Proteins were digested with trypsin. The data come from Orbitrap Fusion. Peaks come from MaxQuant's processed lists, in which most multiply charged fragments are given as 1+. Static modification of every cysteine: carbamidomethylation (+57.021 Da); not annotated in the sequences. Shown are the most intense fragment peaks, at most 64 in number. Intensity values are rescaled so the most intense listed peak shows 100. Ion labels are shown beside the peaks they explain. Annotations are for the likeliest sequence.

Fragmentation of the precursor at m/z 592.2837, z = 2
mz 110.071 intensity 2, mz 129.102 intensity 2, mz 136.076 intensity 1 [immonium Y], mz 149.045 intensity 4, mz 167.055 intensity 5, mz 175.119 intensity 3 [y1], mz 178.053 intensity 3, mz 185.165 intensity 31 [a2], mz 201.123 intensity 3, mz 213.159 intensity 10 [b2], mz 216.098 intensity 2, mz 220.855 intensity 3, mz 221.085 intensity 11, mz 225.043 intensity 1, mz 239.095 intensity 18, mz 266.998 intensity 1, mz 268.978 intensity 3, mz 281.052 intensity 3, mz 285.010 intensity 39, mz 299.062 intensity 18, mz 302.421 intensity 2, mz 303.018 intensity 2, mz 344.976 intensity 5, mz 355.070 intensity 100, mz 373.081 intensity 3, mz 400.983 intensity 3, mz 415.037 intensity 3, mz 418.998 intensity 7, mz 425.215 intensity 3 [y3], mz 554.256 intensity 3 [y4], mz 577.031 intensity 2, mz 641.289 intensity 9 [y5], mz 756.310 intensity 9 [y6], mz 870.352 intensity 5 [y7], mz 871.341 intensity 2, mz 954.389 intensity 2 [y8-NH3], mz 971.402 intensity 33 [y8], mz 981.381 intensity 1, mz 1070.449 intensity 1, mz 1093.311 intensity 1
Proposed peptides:
1. LVTNDSESYR	0.99
Modifications: none | Chemical formula: C49H78N14O20 | Mass error: +1.0 ppm | Intensity explained: 30% | Backbone bonds with an ion: 7 of 9 | Residues whose order the peaks leave open: L1-V2, S8-Y9